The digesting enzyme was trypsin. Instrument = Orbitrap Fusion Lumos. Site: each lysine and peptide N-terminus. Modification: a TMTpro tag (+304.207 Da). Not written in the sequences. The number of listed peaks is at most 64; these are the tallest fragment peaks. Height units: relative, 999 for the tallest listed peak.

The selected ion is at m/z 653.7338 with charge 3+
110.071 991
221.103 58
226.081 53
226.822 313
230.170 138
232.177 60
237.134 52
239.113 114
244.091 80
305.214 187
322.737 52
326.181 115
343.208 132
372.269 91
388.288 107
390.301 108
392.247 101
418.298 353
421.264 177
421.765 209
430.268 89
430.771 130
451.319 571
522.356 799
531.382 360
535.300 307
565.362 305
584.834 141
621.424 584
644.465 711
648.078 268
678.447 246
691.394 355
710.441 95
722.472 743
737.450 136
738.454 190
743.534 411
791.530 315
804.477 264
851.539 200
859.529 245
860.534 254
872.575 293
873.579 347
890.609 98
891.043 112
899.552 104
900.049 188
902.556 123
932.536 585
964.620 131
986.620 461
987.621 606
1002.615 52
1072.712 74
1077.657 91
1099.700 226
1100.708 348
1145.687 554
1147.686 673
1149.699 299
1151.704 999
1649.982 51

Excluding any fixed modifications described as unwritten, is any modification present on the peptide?
Nope.

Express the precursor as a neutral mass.
It is 1958.180 Da, since (m/z − 1.00728) × 3 gives that value.

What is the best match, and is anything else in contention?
{"SIDALQHVLINK": "99%"}

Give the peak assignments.
y1 = 451.319, y2 = 565.362, y3 = 678.447, y4 = 791.530, b1 = 392.247, b4 = 691.394, b5 = 804.477, b6 = 932.536, b7^2 = 535.300, b8^2 = 584.834, y5-NH3 = 873.579, imm. H = 110.071, intact tag = 305.214
Probably mixed in: ILLVENIHTVAK [z=3] - y2 = 522.356, b2 = 531.382, y3 = 621.424, b3 = 644.465, y4 = 722.472, b4 = 743.534, y5 = 859.529, b5 = 872.575, b6 = 986.620, b7 = 1099.700